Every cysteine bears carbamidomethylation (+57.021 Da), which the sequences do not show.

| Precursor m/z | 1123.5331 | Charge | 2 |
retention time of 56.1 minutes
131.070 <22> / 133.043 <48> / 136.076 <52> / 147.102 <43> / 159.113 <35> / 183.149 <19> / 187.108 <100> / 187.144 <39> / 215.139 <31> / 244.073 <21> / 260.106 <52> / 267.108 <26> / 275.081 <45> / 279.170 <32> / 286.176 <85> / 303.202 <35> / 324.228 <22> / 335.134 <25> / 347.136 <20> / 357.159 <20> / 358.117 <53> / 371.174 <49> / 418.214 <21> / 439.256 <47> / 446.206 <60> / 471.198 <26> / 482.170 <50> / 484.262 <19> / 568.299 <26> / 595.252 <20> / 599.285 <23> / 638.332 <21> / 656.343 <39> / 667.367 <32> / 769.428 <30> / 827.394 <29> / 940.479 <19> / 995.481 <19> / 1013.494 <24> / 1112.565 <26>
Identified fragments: 187.108: b2+, 286.176: b3+, 446.206: b4+, 136.076: imm(Y), 482.170: int(M[+15.9949]GYN), 371.174: int(CPI), 133.043: imm(C(cam)), 439.256: int(PILD), 656.343: b6+, 159.113: a2+, 667.367: int(PILDEV), 279.170: y2+, 769.428: b7+, 1112.565: b10+, 568.299: int(PILDE), 335.134: int(GYN), 1013.494: b9+, 324.228: int(PIL), 638.332: b6-H2O+, 418.214: a4+, 357.159: int(VCP), 484.262: int(CPIL), 995.481: b9-H2O+
Likeliest peptide: SVVCPILDEVIM[+15.9949]GYNCTIF
Certainty: good, 90%
Modifications: oxidation on M12 | Calculated mass: 2245.0469 Da | Error: +2.1 ppm | Explained intensity: 63% | Organism: Homo sapiens | Observed mass: 2245.052 Da | Cleavage: one end was not made by the enzyme | Residues whose order the peaks leave open: S1-V2, P5-I6, D8-E9, I11-T17, I18-F19

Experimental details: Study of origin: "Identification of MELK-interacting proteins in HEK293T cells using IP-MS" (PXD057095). The biological source of the sample is Homo sapiens. Sample details: strain: HEK293T; material: cell lysate; extract: anti-FLAG immunoprecipitate, 3×FLAG peptide eluate; time: 48 h after transfection. The digesting enzyme was trypsin. Instrument and fragmentation method: Q Exactive HF, HCD.